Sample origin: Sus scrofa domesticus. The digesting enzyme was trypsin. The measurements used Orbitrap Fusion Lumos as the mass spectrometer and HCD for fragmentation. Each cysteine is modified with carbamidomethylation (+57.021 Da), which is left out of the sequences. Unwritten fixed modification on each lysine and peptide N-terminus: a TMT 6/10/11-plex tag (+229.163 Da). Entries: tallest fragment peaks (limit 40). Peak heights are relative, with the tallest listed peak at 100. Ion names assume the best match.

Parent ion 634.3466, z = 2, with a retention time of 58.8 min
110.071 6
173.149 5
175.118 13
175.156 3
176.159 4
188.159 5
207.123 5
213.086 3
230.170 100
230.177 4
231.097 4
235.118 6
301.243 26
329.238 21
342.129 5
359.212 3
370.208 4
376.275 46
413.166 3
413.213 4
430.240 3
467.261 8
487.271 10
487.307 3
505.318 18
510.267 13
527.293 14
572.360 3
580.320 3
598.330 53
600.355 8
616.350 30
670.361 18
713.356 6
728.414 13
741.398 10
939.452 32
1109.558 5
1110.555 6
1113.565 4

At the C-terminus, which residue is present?
The residue is arginine (R).

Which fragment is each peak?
[(175.118, "y1"), (430.240, "y4"), (527.293, "y5"), (598.330, "y6"), (713.356, "y7"), (939.452, "y9"), (329.238, "b1"), (670.361, "b4"), (741.398, "b5"), (413.213, "y4-NH3"), (510.267, "y5-NH3"), (580.320, "y6-H2O"), (301.243, "a1"), (342.129, "internal PED"), (413.166, "internal PEDA"), (230.170, "tag ion")]

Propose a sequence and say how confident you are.
VPEDAPPGTR
Assignment confidence: very high